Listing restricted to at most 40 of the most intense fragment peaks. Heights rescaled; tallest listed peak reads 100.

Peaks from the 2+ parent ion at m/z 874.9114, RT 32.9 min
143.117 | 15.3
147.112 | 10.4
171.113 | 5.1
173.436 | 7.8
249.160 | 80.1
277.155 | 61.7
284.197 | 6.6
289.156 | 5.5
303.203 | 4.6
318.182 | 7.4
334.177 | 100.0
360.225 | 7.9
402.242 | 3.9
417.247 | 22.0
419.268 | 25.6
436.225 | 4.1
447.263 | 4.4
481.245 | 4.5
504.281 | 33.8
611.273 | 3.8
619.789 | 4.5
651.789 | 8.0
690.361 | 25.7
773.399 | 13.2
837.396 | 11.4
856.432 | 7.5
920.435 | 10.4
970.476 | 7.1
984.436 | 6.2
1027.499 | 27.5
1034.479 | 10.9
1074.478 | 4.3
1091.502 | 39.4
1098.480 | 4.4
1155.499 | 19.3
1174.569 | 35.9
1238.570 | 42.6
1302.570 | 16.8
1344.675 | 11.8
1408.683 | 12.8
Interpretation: YLGIFGNM[Oxidation]M[Oxidation]WSGGGVK 99%
Formula: C79H117N19O22S2; Precursor mass error: +1.2 ppm; Explained intensity: 83%; Bond coverage: 13 of 15; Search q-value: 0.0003; Protein match: Metallo-beta-lactamase domain protein (fprA, D5RFV7); Protein positions: 339-354; Neutral mass: 1747.808 Da; Order not shown by the fragments: Y1-L2, G14-V15
Annotation: [(334.177, "b3"), (249.160, "a2"), (277.155, "b2"), (1238.570, "y12-CH4SO"), (1091.502, "y11-CH4SO"), (504.281, "y6"), (690.361, "y7"), (419.268, "a4"), (417.247, "y5"), (1155.499, "y11"), (1302.570, "y12"), (143.117, "internal LG-CO"), (773.399, "y8-CH4SO"), (1408.683, "y14-CH4SO"), (837.396, "y8"), (1034.479, "y10-CH4SO"), (920.435, "y9-CH4SO"), (147.112, "y1"), (651.789, "y12²⁺"), (360.225, "y4"), (318.182, "internal GIF"), (284.197, "internal LGI"), (984.436, "y9"), (171.113, "internal LG"), (303.203, "y3"), (619.789, "y12-CH4SO²⁺"), (1098.480, "y10"), (447.263, "b4")]

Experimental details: Organism: Fusobacterium nucleatum subsp. nucleatum ATCC 23726. Experimental condition: strain: ATCC 23726. Protease used: trypsin. The instrument in this experiment was Orbitrap Fusion; ions were fragmented by HCD.